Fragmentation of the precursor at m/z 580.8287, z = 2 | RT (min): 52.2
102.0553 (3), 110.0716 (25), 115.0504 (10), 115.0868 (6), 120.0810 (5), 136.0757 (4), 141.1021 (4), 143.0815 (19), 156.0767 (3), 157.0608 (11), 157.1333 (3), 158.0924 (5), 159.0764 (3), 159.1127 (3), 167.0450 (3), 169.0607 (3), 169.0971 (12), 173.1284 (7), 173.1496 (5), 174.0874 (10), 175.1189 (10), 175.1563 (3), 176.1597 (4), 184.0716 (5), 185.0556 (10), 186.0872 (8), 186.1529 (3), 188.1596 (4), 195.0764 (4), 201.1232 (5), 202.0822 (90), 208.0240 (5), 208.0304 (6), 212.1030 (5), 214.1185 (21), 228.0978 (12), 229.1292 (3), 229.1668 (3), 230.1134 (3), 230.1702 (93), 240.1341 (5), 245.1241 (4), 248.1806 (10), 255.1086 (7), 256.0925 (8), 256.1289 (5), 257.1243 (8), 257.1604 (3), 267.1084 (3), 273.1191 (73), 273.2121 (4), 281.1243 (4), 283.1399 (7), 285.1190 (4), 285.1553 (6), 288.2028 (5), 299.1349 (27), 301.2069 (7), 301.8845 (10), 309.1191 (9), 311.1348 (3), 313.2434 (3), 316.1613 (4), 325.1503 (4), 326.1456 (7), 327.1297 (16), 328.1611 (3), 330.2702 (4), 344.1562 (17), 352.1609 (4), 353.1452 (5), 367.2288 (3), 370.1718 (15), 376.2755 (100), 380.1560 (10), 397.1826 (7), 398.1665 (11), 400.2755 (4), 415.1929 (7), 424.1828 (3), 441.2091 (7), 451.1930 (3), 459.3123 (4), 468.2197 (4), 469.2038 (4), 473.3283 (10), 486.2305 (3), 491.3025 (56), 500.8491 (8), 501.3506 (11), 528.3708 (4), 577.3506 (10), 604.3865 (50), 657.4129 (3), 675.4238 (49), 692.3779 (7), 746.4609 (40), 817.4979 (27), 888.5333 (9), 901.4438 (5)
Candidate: SNAAAAALDK(+229.16)
How sure: near certain
Mass error: +2.5 ppm
Matched intensity: 66%
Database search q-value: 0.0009
Fragment annotation: [(115.0868, "internal AA-CO"), (143.0815, "internal AA"), (158.0924, "internal NA-CO"), (174.0874, "a2+"), (184.0716, "b2-H2O+"), (185.0556, "b2-NH3+"), (186.0872, "internal NA"), (202.0822, "b2+"), (214.1185, "internal AAA"), (230.1702, "intact tag"), (245.1241, "a3+"), (255.1086, "b3-H2O+"), (256.0925, "b3-NH3+"), (257.1243, "internal NAA"), (273.1191, "b3+"), (285.1553, "internal AAAA"), (316.1613, "a4+"), (326.1456, "b4-H2O+"), (327.1297, "b4-NH3+"), (328.1611, "internal NAAA"), (344.1562, "b4+"), (376.2755, "y1+"), (397.1826, "b5-H2O+"), (398.1665, "b5-NH3+"), (415.1929, "b5+"), (468.2197, "b6-H2O+"), (469.2038, "b6-NH3+"), (486.2305, "b6+"), (491.3025, "y2+"), (604.3865, "y3+"), (657.4129, "y4-H2O+"), (675.4238, "y4+"), (746.4609, "y5+"), (817.4979, "y6+"), (888.5333, "y7+")]

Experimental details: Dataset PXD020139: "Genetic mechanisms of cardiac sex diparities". This sample is of Mus musculus origin. Digestion: trypsin. Acquired on Q Exactive HF with HCD.